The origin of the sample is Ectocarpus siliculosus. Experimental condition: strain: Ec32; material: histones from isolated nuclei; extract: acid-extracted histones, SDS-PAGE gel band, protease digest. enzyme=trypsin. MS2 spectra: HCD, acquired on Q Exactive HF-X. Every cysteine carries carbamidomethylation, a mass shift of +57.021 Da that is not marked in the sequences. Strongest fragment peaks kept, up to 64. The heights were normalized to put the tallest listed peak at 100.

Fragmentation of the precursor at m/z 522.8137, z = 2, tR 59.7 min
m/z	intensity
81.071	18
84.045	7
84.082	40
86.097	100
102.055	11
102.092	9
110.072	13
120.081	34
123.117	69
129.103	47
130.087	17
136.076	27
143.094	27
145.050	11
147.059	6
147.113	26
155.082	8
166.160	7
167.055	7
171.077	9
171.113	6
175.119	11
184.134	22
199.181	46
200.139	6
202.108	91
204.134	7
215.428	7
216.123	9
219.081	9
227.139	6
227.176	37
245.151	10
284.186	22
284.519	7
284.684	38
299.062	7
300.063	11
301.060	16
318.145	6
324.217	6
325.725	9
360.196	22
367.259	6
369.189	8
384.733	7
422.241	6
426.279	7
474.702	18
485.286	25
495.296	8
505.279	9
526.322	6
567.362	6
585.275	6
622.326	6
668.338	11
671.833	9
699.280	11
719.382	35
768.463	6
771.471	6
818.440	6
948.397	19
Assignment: LIVPGYIGGR
Match confidence: highly likely
Theoretical neutral mass: 1043.6128 Da; Mass error: +0.1 ppm; Bond coverage: 4 of 9; Source protein: NAD(P)H-Nitrate reductase (Nia, D8LQI2); Residues: 245-254; Residues the ladder does not order: G5-G9
Matched peaks: 86.097 -> imm. L/I, 199.181 -> a2, 227.176 -> b2, 719.382 -> y7, 136.076 -> imm. Y, 360.196 -> y7^2, 175.119 -> y1, 818.440 -> y8, 622.326 -> y6, 318.145 -> int. PGY